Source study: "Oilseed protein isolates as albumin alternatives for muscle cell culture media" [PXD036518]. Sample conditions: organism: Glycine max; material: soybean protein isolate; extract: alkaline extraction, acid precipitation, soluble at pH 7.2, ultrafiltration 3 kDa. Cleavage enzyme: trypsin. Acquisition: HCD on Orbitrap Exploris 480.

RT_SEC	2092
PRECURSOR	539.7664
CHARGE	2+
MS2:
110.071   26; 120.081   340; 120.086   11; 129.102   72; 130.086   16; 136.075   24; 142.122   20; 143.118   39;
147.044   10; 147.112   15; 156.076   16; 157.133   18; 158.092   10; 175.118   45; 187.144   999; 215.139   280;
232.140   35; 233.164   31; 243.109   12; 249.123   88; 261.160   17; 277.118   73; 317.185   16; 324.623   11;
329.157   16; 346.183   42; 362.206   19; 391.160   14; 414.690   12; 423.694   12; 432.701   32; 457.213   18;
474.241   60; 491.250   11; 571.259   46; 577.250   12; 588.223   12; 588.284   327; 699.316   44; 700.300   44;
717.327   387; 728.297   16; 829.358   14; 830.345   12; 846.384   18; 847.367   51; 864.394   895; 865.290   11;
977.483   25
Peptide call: TLFENQNGR
Estimated confidence: 99%
Modifications: none
Mass error: -1.9 ppm
Share of listed intensity explained: 91%
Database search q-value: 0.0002
Measured neutral mass: 1077.518 Da
Ion assignments: a2 187.144, y7 864.394, y6 717.327, immonium F 120.081, y5 588.284, b2 215.139, internal FE-CO 249.123, internal FE 277.118, y4 474.241, y7-NH3 847.367, y5-NH3 571.259, y1 175.118, y6-H2O 699.316, y6-NH3 700.300, y3 346.183, y2 232.140, y7 2+ 432.701, internal LF-CO 233.164, y8 977.483, b3 362.206, y7-H2O 846.384, y4-NH3 457.213, internal LF 261.160, y3-NH3 329.157, internal FEN 391.160, y7-H2O 2+ 423.694, internal NQ 243.109, b4 491.250, y1-NH3 158.092